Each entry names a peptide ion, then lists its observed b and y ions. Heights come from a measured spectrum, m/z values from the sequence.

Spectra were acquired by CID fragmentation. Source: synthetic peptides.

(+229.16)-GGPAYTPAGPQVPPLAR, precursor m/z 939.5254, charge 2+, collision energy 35
x=287.192 y=3 b1; x=344.213 y=7 b2; x=359.240 y=2 y3
x=439.266 y=1 y8²⁺; x=441.266 y=3 b3; x=456.293 y=6 y4
x=512.303 y=22 b4; x=551.822 y=1 y11²⁺; x=553.346 y=64 y5
x=602.346 y=1 y12²⁺; x=652.414 y=7 y6; x=675.366 y=48 b5
x=767.922 y=2 y15²⁺; x=776.414 y=61 b6; x=780.473 y=2 y7
x=796.433 y=2 y16²⁺; x=873.467 y=3 b7; x=877.525 y=16 y8
x=934.547 y=1 y9; x=944.504 y=10 b8; x=1001.525 y=15 b9
x=1005.584 y=6 y10; x=1098.578 y=2 b10; x=1102.637 y=100 y11
x=1203.684 y=39 y12; x=1226.637 y=17 b11; x=1325.705 y=58 b12
x=1366.748 y=15 y13; x=1422.758 y=2 b13; x=1437.785 y=3 y14
x=1519.811 y=1 b14; x=1534.838 y=13 y15; x=1591.859 y=7 y16
x=1632.895 y=2 b15; x=1703.932 y=9 b16

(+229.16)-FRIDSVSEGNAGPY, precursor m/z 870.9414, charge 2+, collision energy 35
x=279.134 y=16 y2; x=336.155 y=6 y3; x=377.239 y=1 b1
x=407.193 y=3 y4; x=517.795 y=3 b7²⁺; x=521.235 y=3 y5
x=533.340 y=3 b2; x=578.257 y=7 y6; x=582.317 y=14 b8²⁺
x=610.827 y=7 b9²⁺; x=646.424 y=10 b3; x=667.849 y=57 b10²⁺
x=682.826 y=4 y13²⁺; x=703.367 y=46 b11²⁺; x=707.299 y=4 y7
x=731.878 y=67 b12²⁺; x=761.451 y=76 b4; x=780.404 y=100 b13²⁺
x=794.332 y=14 y8; x=848.483 y=29 b5; x=893.400 y=4 y9
x=947.551 y=21 b6; x=980.432 y=10 y10; x=1034.583 y=9 b7
x=1095.459 y=7 y11; x=1163.626 y=23 b8; x=1208.543 y=1 y12
x=1220.647 y=11 b9; x=1334.690 y=10 b10; x=1405.727 y=13 b11
x=1462.749 y=20 b12

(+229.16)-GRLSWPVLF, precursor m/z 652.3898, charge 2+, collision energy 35
x=279.170 y=6 y2; x=322.208 y=2 b4²⁺; x=415.248 y=8 b5²⁺
x=443.293 y=2 b2; x=463.774 y=38 b6²⁺; x=475.292 y=5 y4
x=513.308 y=61 b7²⁺; x=556.377 y=26 b3; x=569.850 y=100 b8²⁺
x=661.371 y=2 y5; x=829.488 y=13 b5; x=1025.609 y=19 b7
x=1138.693 y=2 b8

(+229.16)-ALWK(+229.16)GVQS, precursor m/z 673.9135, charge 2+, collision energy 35
x=301.207 y=13 b1; x=414.291 y=14 b2; x=479.318 y=27 b4²⁺
x=507.829 y=27 b5²⁺; x=557.363 y=39 b6²⁺; x=600.371 y=9 b3
x=621.392 y=100 b7²⁺; x=747.456 y=13 y5; x=933.536 y=17 y6
x=957.629 y=3 b4; x=1014.650 y=2 b5; x=1046.620 y=12 y7
x=1113.719 y=4 b6

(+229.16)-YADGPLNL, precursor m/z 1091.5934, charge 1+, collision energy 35
x=393.234 y=7 b1; x=464.271 y=9 b2; x=579.298 y=100 b3
x=636.319 y=9 b4; x=699.367 y=2 y7; x=733.372 y=3 b5
x=846.456 y=14 b6; x=960.499 y=39 b7

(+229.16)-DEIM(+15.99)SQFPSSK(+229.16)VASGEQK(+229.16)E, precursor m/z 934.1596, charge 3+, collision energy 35
x=345.197 y=14 b1; x=474.240 y=29 b2; x=587.324 y=14 b3
x=633.377 y=14 y3; x=760.938 y=14 y10²⁺; x=819.441 y=29 y5
x=852.980 y=100 y12²⁺; x=862.950 y=14 b11²⁺; x=906.473 y=86 y6
x=912.484 y=29 b12²⁺; x=977.510 y=43 y7; x=1034.060 y=29 y15²⁺
x=1076.578 y=29 y8; x=1084.551 y=14 b16²⁺; x=1096.518 y=14 b7
x=1228.641 y=29 y18²⁺

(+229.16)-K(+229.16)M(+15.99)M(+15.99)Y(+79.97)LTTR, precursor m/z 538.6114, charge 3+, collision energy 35
x=175.119 y=38 y1; x=276.167 y=30 y2; x=294.218 y=61 b1²⁺
x=367.168 y=1 y5²⁺; x=367.735 y=26 b2²⁺; x=377.214 y=8 y3
x=441.253 y=10 b3²⁺; x=490.298 y=100 y4; x=514.203 y=12 y7²⁺
x=562.768 y=7 b4²⁺; x=587.428 y=23 b1; x=619.310 y=30 b5²⁺
x=669.834 y=66 b6²⁺; x=720.358 y=53 b7²⁺; x=733.328 y=10 y5
x=734.464 y=7 b2; x=880.363 y=8 y6; x=881.499 y=6 b3
x=1027.399 y=5 y7

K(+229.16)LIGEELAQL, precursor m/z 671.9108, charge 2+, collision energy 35
x=260.160 y=4 y2; x=331.198 y=8 y3; x=444.282 y=19 y4
x=450.274 y=8 b6²⁺; x=471.349 y=3 b2; x=506.816 y=11 b7²⁺
x=542.334 y=30 b8²⁺; x=573.324 y=3 y5; x=584.433 y=8 b3
x=606.363 y=100 b9²⁺; x=641.455 y=3 b4; x=759.388 y=2 y7
x=770.497 y=3 b5; x=872.472 y=2 y8; x=899.540 y=6 b6
x=1012.624 y=10 b7; x=1083.661 y=16 b8

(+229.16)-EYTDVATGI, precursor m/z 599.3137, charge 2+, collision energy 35
x=189.123 y=10 y2; x=290.171 y=43 y3; x=361.208 y=29 y4
x=460.277 y=4 y5; x=522.276 y=12 b2; x=575.304 y=16 y6
x=623.324 y=4 b3; x=676.351 y=4 y7; x=738.351 y=12 b4
x=837.419 y=47 b5; x=839.415 y=12 y8; x=908.456 y=100 b6
x=1009.504 y=39 b7; x=1066.525 y=10 b8

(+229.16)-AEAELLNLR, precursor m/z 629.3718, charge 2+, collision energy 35
x=288.203 y=10 y2; x=301.207 y=33 b1; x=402.246 y=23 y3
x=414.751 y=7 y7²⁺; x=430.250 y=63 b2; x=501.287 y=50 b3
x=515.330 y=23 y4; x=743.414 y=100 b5; x=757.457 y=20 y6
x=828.494 y=73 y7; x=856.498 y=70 b6; x=957.536 y=40 y8
x=970.541 y=60 b7; x=1083.625 y=33 b8

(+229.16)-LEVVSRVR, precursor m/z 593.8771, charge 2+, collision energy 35
x=175.119 y=9 y1; x=274.187 y=5 y2; x=343.254 y=18 b1
x=358.232 y=2 y6²⁺; x=422.754 y=1 y7²⁺; x=430.288 y=5 y3
x=457.287 y=25 b6²⁺; x=472.297 y=47 b2; x=506.821 y=23 b7²⁺
x=517.320 y=18 y4; x=571.365 y=100 b3; x=616.389 y=13 y5
x=670.434 y=22 b4; x=715.457 y=29 y6; x=757.466 y=8 b5
x=844.500 y=19 y7; x=913.567 y=11 b6; x=1012.635 y=25 b7